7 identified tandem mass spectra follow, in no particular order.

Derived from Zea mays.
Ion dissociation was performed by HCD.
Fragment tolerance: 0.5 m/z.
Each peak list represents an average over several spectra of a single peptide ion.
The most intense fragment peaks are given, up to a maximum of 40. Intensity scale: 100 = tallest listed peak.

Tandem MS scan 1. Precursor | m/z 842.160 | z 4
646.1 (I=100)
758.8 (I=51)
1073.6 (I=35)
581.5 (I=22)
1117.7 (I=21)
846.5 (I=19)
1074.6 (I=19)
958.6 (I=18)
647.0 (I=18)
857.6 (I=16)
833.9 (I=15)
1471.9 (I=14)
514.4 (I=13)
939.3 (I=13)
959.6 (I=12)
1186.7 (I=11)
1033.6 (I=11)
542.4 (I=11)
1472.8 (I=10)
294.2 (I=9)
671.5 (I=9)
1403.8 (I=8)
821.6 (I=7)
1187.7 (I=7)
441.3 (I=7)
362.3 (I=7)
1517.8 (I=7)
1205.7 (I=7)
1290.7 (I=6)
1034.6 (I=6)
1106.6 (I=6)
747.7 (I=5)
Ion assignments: y(2) (294.2), b(7)-18(2+) (362.3), y(3) (441.3), y(4) (542.4), b(10)(2+) (581.5), b(11)(2+) (646.1), y(5) (671.5), b(13)(2+) (758.8), b(16)-18(2+) (939.3), y(8) (958.6), y(8) isotope (959.6), b(9) (1033.6), b(9) isotope (1034.6), y(9) (1073.6), y(9) isotope (1074.6), y(10) (1186.7), y(10) isotope (1187.7), b(11) (1290.7), b(12) (1403.8), y(13) (1471.9), y(13) isotope (1472.8)
ID: RSTHTGTYEQELLYQSPSTLDISSETFFK
Certainty: highly likely, 90%
Order not fixed by the main ion series: R1-E9, Y14-S16, P17-T19, I22-S24, F28-K29

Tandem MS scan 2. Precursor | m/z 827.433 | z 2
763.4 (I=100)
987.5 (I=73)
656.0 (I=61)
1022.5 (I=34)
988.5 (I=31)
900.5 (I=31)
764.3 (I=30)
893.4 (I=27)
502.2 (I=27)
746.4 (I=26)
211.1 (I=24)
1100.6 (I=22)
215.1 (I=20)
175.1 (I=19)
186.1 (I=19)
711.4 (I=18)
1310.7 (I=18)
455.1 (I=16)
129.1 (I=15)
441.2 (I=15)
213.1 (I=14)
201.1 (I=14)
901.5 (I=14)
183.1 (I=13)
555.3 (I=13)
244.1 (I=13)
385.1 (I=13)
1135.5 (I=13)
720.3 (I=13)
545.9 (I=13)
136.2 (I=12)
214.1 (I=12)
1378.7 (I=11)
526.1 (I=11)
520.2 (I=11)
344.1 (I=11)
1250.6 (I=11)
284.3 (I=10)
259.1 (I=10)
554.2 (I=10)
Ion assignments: imm. Y (136.2), y(1) (175.1), b(2) (215.1), b(3) (344.1), b(4) (441.2), b(5) (554.2), y(12)(2+) (656.0), y(13)-18(2+) (711.4), y(13)(2+) (720.3), y(7)-17 (746.4), y(7) (763.4), y(7) isotope (764.3), y(8) (900.5), y(8) isotope (901.5), y(9) (987.5), y(10) (1100.6), y(12) (1310.7)
ID: VDEPLISHPGLASYR
Certainty: almost certain, 99%
Order not fixed by the main ion series: V1-D2, P9-Y14

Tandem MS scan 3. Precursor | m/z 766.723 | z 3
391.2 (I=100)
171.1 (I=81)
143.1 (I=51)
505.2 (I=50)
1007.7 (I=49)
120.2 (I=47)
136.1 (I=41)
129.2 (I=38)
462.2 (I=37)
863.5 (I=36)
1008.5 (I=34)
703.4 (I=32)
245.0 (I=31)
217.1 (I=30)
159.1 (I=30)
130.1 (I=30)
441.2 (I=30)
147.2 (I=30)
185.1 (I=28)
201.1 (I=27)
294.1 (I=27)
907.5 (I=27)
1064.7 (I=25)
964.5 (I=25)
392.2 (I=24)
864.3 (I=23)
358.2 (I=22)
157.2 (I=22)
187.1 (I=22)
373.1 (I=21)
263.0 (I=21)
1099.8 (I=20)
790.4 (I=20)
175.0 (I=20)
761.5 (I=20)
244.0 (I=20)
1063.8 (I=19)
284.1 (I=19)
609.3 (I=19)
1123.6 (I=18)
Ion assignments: imm. F (120.2), y(1)-18 (129.2), a(2) (143.1), y(1) (147.2), b(2) (171.1), b(3) (284.1), y(2) (294.1), y(3) (391.2), y(3) isotope (392.2), y(4) (462.2), y(9)(2+) (505.2), y(5) (609.3), y(14)(2+) (761.5), y(15)(2+) (790.4), y(16)(2+) (863.5), y(18)(2+) (964.5), y(19)(2+) (1007.7), y(20)(2+) (1064.7), y(10) (1123.6)
ID: VALSN(deam)SFGFGGHNSSILFAPFK
Certainty: highly likely, 90%
Other candidates: VALSNSFGFGGHN(deam)SSILFAPFK (less likely, 10%)
Positional isomers that this scan does not fully resolve.
Order not fixed by the main ion series: V1-A2, N5-S6, F9-H12, S14-L17

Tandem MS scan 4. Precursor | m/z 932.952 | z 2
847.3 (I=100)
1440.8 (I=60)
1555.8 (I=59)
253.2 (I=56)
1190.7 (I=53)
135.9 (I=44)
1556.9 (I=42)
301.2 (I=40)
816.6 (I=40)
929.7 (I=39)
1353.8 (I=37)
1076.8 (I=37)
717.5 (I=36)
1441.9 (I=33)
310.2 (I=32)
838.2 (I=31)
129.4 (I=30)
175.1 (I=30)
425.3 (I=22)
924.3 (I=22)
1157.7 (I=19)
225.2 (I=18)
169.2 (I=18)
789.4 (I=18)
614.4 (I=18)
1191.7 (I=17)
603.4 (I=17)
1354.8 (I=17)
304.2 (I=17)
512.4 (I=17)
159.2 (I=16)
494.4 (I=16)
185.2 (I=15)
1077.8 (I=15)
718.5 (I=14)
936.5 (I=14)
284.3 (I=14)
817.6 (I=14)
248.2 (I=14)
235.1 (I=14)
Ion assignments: imm. W (159.2), y(1) (175.1), y(2) (304.2), b(3) (310.2), b(4) (425.3), b(5)-18 (494.4), b(5) (512.4), y(4) (603.4), y(5) (717.5), y(5) isotope (718.5), b(7) (789.4), y(6) (816.6), y(6) isotope (817.6), y(13)(2+) (847.3), precursor-18(2+) (924.3), y(7) (929.7), b(8) (936.5), y(8) (1076.8), y(8) isotope (1077.8), y(9) (1190.7), y(9) isotope (1191.7), y(10) (1353.8), y(10) isotope (1354.8), y(11) (1440.8), y(11) isotope (1441.9), y(12) (1555.8), y(12) isotope (1556.9)
ID: TAHDSYNFLVNWLER
Certainty: almost certain, 99%
Order not fixed by the main ion series: T1-A2, W12-L13

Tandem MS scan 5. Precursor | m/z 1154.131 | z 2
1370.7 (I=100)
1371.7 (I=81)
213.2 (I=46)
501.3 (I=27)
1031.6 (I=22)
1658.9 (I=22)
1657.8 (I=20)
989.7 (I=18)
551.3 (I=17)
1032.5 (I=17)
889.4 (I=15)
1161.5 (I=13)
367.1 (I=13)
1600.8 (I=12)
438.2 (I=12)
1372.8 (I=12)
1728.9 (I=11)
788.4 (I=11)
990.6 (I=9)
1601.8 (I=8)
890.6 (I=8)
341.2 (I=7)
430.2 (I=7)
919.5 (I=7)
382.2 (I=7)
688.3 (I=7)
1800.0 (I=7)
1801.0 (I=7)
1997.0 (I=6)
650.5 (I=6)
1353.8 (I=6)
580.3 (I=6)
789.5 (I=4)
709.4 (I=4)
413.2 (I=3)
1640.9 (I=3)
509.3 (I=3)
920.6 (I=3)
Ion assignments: b(2) (213.2), y(4) (501.3), a(6) (551.3), b(7) (650.5), y(7) (788.4), y(7) isotope (789.5), y(8) (889.4), y(8) isotope (890.6), b(10)-18 (919.5), b(10)-18 isotope (920.6), y(20)-18(2+) (989.7), y(10) (1031.6), y(10) isotope (1032.5), y(13)-17 (1353.8), y(13) (1370.7), y(13) isotope (1371.7), y(15) (1600.8), y(15) isotope (1601.8), y(16)-17 (1640.9), y(16) (1657.8), y(16) isotope (1658.9), y(17) (1728.9), y(18) (1800.0), y(18) isotope (1801.0)
ID: VLVPVAAGTEPIEAATTADVLNR
Certainty: highly likely, 90%
Order not fixed by the main ion series: V1-L2, V3-V5, T9-E10, P11-E13, T17-D19, V20-R23

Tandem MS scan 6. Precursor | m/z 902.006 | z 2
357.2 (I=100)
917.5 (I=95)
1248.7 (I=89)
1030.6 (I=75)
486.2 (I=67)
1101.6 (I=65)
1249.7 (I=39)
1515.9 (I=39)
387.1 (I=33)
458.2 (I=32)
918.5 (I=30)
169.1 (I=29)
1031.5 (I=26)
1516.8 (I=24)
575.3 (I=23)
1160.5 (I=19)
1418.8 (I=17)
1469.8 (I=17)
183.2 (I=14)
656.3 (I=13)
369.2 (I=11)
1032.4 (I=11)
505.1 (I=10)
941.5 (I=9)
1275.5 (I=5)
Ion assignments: y(3) (357.2), y(4)-18 (486.2), y(5) (575.3), y(9) (917.5), y(9) isotope (918.5), y(10) (1030.6), y(10) isotope (1031.5), y(11) (1101.6), y(12) (1248.7), y(12) isotope (1249.7), y(14) (1418.8), y(15) (1515.9), y(15) isotope (1516.8)
ID: TSVPGIFAIGDVAAFPLK
Certainty: highly likely, 90%
Order not fixed by the main ion series: T1-V3, G5-I6, G10-A13, A14-F15, P16-K18

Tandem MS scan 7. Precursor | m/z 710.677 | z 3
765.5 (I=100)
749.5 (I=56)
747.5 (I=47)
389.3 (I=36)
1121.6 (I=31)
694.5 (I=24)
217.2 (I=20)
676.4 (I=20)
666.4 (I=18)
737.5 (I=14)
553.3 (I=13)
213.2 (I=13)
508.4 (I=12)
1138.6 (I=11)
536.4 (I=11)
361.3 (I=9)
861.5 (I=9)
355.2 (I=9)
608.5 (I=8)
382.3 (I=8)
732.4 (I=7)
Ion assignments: b(2) (213.2), b(4)-17 (382.3), y(3) (389.3), a(5) (508.4), b(5) (536.4), a(7) (666.4), b(7)-18 (676.4), b(7) (694.5), y(6)-17 (732.4), a(8) (737.5), b(8)-18 (747.5), y(6) (749.5), b(8) (765.5), y(9) (1121.6), b(11) (1138.6)
ID: VLADHASAPFEDQC(cam)SILEK
Certainty: highly likely, 90%
Order not fixed by the main ion series: V1-L2, A3-H5, A6-S7, P9-F10, D12-Q13, C14-I16, L17-K19